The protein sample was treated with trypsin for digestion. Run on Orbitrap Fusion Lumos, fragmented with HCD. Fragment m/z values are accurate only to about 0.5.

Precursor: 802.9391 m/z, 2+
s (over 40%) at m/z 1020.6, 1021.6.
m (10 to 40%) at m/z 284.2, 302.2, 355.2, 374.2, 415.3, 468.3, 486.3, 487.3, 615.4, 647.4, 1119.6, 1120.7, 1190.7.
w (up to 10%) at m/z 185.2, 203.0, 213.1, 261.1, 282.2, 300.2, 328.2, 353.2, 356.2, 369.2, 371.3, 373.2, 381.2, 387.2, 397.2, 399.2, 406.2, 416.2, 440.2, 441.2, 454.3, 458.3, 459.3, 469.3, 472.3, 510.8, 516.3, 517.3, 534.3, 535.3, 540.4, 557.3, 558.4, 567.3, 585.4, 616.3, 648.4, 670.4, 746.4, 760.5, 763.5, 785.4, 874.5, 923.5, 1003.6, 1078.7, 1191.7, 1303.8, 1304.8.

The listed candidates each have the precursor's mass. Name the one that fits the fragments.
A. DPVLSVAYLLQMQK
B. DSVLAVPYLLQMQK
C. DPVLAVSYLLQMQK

Answer: B

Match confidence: 0.99
What each peak is:
1020.6	y8
1021.6	y8 13C
284.2	b3-18
486.3	b5
1119.6	y9
302.2	b3
1190.7	y10
415.3	b4
468.3	b5-18
1120.7	y9 13C
647.4	y5
534.3	y4
1191.7	y10 13C
510.8	y8(2+)
760.5	y6
458.3	a5
185.2	b2-18
1303.8	y11
397.2	b4-18
406.2	y3
387.2	a4
517.3	y4-17
585.4	b6
567.3	b6-18
1003.6	y8-17
923.5	y7
203.0	b2
416.2	b4 13C
535.3	y4 13C
516.3	y4-18
648.4	y5 13C
1304.8	y11 13C
557.3	a6